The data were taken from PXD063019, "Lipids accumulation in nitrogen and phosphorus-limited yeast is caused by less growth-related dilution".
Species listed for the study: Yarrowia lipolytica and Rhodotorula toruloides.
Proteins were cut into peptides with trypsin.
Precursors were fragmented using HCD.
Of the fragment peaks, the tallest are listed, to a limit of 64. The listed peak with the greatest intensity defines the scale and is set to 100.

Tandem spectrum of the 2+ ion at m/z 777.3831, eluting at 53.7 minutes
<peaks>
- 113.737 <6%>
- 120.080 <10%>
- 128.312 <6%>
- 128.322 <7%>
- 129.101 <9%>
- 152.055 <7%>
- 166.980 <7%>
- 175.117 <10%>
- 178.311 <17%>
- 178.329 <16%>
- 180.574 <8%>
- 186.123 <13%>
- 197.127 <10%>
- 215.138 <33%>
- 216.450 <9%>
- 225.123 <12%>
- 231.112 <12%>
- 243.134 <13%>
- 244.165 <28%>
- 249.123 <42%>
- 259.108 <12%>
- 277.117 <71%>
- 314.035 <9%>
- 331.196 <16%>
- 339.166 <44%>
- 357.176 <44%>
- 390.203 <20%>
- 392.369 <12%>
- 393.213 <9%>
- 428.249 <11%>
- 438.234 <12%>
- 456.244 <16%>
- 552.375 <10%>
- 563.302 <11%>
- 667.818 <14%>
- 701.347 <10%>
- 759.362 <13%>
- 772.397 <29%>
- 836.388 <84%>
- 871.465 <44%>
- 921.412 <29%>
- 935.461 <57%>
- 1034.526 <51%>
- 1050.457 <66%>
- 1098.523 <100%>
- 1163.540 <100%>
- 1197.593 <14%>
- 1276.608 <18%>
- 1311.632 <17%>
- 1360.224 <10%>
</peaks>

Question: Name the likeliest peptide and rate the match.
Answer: EINVYVGM(+15.99)TDLQR (99%)

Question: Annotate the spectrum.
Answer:
| m/z | ion |
|---|---|
| 175.117 | y1 |
| 836.388 | y7 |
| 935.461 | y8 |
| 1098.523 | y9 |
| 1197.593 | y10 |
| 1311.632 | y11 |
| 243.134 | b2 |
| 357.176 | b3 |
| 456.244 | b4 |
| 772.397 | y7-CH4SO |
| 871.465 | y8-CH4SO |
| 1034.526 | y9-CH4SO |
| 225.123 | b2-H2O |
| 339.166 | b3-H2O |
| 438.234 | b4-H2O |
| 701.347 | b6-NH3 |
| 215.138 | a2 |
| 428.249 | a4 |

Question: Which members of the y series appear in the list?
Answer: y1, y7, y8, y9, y10 and y11.

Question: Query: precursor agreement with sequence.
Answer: By calculation the m/z is 777.3850, which means an error of -2.5 ppm.